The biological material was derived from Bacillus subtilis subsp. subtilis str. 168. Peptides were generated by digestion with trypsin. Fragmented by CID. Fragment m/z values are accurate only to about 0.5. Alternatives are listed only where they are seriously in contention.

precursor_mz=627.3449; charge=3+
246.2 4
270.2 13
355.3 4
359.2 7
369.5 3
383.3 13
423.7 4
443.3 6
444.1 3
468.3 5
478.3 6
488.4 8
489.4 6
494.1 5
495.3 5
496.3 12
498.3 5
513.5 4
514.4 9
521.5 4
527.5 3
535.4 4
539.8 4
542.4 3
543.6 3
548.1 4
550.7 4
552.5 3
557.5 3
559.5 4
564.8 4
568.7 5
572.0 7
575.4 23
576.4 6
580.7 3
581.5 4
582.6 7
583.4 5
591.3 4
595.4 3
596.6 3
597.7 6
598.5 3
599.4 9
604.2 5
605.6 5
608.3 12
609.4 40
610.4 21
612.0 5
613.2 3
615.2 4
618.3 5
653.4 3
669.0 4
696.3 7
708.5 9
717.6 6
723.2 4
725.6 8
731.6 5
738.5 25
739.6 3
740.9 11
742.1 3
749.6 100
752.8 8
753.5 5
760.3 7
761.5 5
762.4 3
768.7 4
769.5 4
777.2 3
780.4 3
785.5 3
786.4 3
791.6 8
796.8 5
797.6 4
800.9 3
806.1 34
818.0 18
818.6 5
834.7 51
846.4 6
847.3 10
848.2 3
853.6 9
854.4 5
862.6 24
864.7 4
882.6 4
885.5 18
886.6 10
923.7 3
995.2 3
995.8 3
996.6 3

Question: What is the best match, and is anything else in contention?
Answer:
1. GVIIPDISSIFYSELAR	0.99

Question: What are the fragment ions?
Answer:
246.2,y(2)+
359.2,y(3)+
575.4,y(5)+
738.5,y(6)+
885.5,y(7)+
749.6,y(13)++
806.1,y(14)++
862.6,y(15)++
270.2,b(3)+
383.3,b(4)+
595.4,b(6)+
708.5,b(7)+
882.6,b(9)+
818.0,b(15)++
853.6,b(16)++ or y(15)-H2O++
576.4,y(5)+ 13C
739.6,y(6)+ 13C
886.6,y(7)+ 13C